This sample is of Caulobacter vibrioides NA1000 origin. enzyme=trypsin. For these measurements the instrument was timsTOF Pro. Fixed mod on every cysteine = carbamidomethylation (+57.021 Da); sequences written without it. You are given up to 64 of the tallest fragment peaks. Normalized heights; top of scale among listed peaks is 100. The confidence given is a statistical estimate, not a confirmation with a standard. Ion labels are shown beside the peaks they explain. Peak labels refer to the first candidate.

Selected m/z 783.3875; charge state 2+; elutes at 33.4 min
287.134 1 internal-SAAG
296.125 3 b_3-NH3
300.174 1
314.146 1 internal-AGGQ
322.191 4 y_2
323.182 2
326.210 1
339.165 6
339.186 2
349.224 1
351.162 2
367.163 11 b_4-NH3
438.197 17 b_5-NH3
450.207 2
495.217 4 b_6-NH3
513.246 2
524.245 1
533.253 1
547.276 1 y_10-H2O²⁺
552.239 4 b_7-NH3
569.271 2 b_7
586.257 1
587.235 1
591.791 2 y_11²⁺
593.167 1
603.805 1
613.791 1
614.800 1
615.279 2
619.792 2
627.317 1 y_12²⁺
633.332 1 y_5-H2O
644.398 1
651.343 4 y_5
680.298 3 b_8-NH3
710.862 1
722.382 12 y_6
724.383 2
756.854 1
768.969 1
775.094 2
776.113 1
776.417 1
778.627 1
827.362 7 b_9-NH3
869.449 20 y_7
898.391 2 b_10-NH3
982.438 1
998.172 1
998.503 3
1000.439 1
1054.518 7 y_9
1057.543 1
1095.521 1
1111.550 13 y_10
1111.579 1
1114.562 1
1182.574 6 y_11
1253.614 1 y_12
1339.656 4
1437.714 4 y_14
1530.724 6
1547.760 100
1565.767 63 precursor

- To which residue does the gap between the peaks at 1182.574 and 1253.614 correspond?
  The distance between the peaks is 71.040, which fits the residue mass of alanine (A), 71.037.

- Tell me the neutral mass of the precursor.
  Neutral mass: 1564.760 Da; formula: (m/z − 1.00728) × 2.

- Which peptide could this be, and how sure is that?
  QPSAAGGQFATEVFR
Confidence in the match: 99%
Could also be: none found

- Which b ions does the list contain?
  b7.

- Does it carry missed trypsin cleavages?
  Missed sites: 0.

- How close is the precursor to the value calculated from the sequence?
  Theoretical m/z = 783.3890, thus error = -1.9 ppm.

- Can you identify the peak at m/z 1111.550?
  The ion y_10 gives the peak at m/z 1111.550; it corresponds to the last 10 residues (GGQFATEVFR), charge 1+.